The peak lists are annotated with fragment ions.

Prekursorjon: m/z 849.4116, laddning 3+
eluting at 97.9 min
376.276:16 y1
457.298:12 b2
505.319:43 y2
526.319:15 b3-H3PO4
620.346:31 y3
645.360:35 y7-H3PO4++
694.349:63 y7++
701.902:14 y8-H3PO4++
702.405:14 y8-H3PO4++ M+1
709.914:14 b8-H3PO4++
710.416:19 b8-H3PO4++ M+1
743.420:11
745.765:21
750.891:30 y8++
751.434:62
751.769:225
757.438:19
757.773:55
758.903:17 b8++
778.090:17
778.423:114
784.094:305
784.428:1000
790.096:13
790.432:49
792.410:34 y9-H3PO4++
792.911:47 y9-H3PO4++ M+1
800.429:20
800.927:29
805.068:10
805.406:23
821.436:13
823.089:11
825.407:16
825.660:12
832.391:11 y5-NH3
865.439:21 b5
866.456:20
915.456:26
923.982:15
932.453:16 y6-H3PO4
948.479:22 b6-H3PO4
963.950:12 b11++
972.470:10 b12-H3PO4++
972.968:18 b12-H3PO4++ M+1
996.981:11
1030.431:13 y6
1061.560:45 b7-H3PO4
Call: (tmt)-NIS(ph)QIT(ph)IK(tmt)T(ph)NDDEK(tmt)
Match confidence: high
Monoisotopic mass: 2545.2088 Da; Matched intensity: 21%; Bond coverage: 8 of 13; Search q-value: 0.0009; Protein match: CCAAT-box DNA binding protein subunit B (PF3D7_0618000, C6KT20); Position in protein: 442-455; Organism: Plasmodium falciparum; Measured neutral mass: 2545.213 Da; Residues the ladder does not order: N1-I2, S3-I5, T9-D11

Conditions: Sampled organism(s): Plasmodium falciparum 3D7. Recorded for this sample: strain: 3D7 DiCre PP7-HA:loxP; material: schizonts (saponin-lysed parasite pellet); medium: RPMI 1640 with Albumax II in human erythrocytes; extract: SMOAC phosphopeptide enrichment, basic reversed-phase fractionation; tmt channels: vehicle (DMSO) vs rapamycin-induced PP7 disruption, 5 each; fraction: fraction 4. The peptides result from digestion with trypsin. Data were collected with CID fragmentation on Orbitrap Eclipse.